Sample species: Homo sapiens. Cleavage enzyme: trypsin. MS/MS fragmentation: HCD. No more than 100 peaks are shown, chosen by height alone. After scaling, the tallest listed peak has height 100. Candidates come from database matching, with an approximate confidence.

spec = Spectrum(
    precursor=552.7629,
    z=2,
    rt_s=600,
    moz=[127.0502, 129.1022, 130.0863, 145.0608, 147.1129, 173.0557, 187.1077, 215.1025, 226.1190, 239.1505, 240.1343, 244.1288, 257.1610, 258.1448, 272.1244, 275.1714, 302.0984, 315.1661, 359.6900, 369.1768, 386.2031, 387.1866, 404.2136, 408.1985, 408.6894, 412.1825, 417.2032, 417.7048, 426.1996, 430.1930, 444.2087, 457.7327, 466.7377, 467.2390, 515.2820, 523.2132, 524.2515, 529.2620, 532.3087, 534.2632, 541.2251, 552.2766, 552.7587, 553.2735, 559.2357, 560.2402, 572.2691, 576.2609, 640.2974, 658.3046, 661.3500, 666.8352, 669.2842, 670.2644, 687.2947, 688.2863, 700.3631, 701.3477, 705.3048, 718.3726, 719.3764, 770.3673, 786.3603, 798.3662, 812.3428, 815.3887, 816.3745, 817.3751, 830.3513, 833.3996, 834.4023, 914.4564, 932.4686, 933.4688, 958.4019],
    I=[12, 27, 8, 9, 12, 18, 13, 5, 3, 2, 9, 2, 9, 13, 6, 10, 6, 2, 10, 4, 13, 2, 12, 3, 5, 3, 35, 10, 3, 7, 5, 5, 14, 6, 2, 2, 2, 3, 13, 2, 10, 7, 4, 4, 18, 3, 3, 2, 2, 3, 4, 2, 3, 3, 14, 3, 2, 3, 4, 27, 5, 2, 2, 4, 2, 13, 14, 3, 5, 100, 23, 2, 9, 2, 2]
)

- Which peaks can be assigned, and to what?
  833.3996 (y7); 417.2032 (y7^2); 718.3726 (y6); 129.1022 (y1-H2O); 834.4023 (y7 isotope); 173.0557 (b2); 816.3745 (y7-NH3); 466.7377 (y8^2); 258.1448 (y2-NH3); 815.3887 (y7-H2O); 386.2031 (y3-H2O); 532.3087 (y4); 187.1077 (internal DV-CO); 147.1129 (y1); 404.2136 (y3); 417.7048 (y7^2 isotope); 359.6900 (y6^2); 275.1714 (y2); 145.0608 (a2); 257.1610 (y2-H2O); 932.4686 (y8); 130.0863 (y1-NH3); 430.1930 (internal N[Deamidated]GEK); 467.2390 (y8^2 isotope); 272.1244 (b3); 302.0984 (internal N[Deamidated]GE); 215.1025 (internal DV); 444.2087 (internal GEKE); 408.6894 (y7-NH3^2); 830.3513 (b8); 457.7327 (y8-H2O^2); 719.3764 (y6 isotope); 661.3500 (y5); 552.7587 (p^2); 408.1985 (y7-H2O^2); 701.3477 (y6-NH3); 817.3751 (y7-NH3 isotope); 244.1288 (a3); 700.3631 (y6-H2O); 914.4564 (y8-H2O); 958.4019 (b9); 387.1866 (y3-NH3); 933.4688 (y8 isotope); 515.2820 (y4-NH3); 524.2515 (y9^2); 812.3428 (b8-H2O); 315.1661 (internal GEK)

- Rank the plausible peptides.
  GDVN[Deamidated]GEKEQK (99%)